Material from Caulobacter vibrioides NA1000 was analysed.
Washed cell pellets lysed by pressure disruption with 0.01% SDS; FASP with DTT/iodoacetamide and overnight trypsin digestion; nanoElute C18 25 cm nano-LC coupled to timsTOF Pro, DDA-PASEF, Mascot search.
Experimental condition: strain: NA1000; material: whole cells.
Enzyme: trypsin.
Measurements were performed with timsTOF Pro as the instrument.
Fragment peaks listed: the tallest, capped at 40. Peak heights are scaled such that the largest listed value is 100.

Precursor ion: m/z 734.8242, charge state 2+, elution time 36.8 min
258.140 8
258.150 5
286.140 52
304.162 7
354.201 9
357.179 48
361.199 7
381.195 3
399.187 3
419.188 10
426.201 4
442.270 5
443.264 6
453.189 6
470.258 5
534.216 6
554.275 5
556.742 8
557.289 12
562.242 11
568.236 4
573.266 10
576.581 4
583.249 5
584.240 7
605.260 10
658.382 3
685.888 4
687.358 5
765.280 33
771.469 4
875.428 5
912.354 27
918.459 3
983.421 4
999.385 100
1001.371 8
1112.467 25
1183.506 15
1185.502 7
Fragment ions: y8 999.39 | b3 286.14 | b4 357.18 | y6 765.28 | y7 912.35 | y9 1112.47 | y10 1183.51 | b6 557.29 | y5 605.26 | y3 419.19 | y9^2+ 556.74 | y2 304.16 | y4 534.22 | a5 442.27 | b5 470.26 | y10-H2O^2+ 583.25
Best candidate: DGIAISFC(+57.02)ADDER - 99%
Formula: C60H93N17O24S | Calculated mass: 1467.6300 Da | Matched intensity: 73% | Backbone bonds with an ion: 9 of 12 | From protein: DEAD-box ATP-dependent RNA helicase RhpA (CCNA_00878, A0A0H3C5T6) | Residues: 342-354 | Organism: Caulobacter vibrioides | Measured neutral mass: 1467.634 Da